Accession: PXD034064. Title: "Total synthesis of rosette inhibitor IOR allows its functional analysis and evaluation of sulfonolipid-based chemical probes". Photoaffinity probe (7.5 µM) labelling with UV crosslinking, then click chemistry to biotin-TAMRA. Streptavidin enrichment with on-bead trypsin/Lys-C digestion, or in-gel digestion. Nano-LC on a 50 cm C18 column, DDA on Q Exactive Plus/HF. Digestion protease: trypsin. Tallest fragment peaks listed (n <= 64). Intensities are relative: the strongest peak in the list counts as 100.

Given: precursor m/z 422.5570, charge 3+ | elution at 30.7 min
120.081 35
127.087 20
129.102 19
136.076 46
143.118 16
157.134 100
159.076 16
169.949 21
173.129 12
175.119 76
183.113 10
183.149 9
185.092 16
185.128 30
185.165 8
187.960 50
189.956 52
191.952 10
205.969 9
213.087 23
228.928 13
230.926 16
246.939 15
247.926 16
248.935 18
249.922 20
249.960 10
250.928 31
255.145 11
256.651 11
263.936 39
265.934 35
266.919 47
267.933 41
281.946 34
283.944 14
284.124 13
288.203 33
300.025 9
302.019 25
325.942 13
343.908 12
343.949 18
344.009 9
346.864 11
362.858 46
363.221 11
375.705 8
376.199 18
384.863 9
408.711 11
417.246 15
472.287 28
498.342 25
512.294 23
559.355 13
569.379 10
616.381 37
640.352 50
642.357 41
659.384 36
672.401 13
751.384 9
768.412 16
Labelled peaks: {"175.119": "y1+ +R", "288.203": "y2+ +L", "512.294": "y4+ +SH", "256.651": "y4++", "640.352": "y6+ +GA", "768.412": "y7+ +Q", "384.863": "y11+++", "751.384": "y7-NH3+", "375.705": "y7-H2O++", "376.199": "y7-NH3++", "183.149": "a2+"}
ID: LPDATQGASHLR, 0.90
Mods: none; Molecular formula: C53H88N18O18; Monoisotopic mass: 1264.6524 Da; Explained intensity: 17%; Bonds covered: 6 of 11; Protein match: Cytochrome c peroxidase, mitochondrial (PTSG_03921, F2U795); Position in protein: 190-201; Order not fixed by the main ion series: P2-T5, G7-A8, S9-H10